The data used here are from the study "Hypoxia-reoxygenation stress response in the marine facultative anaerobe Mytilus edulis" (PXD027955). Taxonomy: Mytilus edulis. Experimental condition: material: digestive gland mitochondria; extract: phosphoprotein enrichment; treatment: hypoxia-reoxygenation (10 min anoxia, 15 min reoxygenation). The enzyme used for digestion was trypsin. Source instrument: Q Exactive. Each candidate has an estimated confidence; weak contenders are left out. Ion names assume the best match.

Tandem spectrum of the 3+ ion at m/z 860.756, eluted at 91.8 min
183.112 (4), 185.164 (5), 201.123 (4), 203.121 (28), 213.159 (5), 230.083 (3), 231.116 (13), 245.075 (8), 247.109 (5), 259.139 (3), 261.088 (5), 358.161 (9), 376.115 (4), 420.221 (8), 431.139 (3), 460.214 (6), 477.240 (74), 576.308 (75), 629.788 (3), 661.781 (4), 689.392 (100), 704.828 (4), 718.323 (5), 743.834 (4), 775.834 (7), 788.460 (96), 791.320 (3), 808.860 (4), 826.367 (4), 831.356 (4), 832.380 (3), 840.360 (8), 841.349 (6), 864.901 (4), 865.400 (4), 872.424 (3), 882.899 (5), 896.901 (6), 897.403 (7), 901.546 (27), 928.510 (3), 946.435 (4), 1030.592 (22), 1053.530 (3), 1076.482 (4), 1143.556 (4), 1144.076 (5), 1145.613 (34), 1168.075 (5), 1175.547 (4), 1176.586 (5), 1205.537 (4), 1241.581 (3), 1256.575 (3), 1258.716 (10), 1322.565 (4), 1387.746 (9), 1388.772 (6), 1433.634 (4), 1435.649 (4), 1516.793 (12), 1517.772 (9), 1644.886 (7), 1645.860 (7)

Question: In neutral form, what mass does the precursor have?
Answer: By the relation M = (m/z − 1.00728) × 3, M is 2579.246 Da.

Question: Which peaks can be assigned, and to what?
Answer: int IV-CO (185.164) | a2 (203.121) | int IV (213.159) | b2 (231.116) | int ED (245.075) | y2-NH3 (259.139) | int ME (261.088) | int EID (358.161) | int MED (376.115) | y4 (420.221) | int EDAD (431.139) | y5-NH3 (460.214) | y5 (477.240) | y6 (576.308) | b11++ (661.781) | y7 (689.392) | b12++ (718.323) | b13++ (775.834) | y8 (788.460) | b14-H2O++ (831.356) | b14++ (840.360) | b15++ (896.901) | b15++ M+1 (897.403) | y9 (901.546) | b16++ (946.435) | y10 (1030.592) | y19++ (1053.530) | y11 (1145.613) | b11 (1322.565) | y13 (1387.746) | b12 (1435.649) | y14 (1516.793) | y15 (1644.886)

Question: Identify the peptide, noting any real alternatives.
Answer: VMEDADM(ox)KKEEIDEIVLVGGSTR 85% / VM(ox)EDADMKKEEIDEIVLVGGSTR 10%
The fragments leave the site open.

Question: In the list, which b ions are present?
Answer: b2, b11, b12, b13, b14, b15 and b16.

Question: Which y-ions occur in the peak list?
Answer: y4, y5, y6, y7, y8, y9, y10, y11, y13, y14, y15 and y19.

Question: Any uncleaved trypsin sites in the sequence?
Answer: The chain stayed uncut after K8 and K9, which makes 2.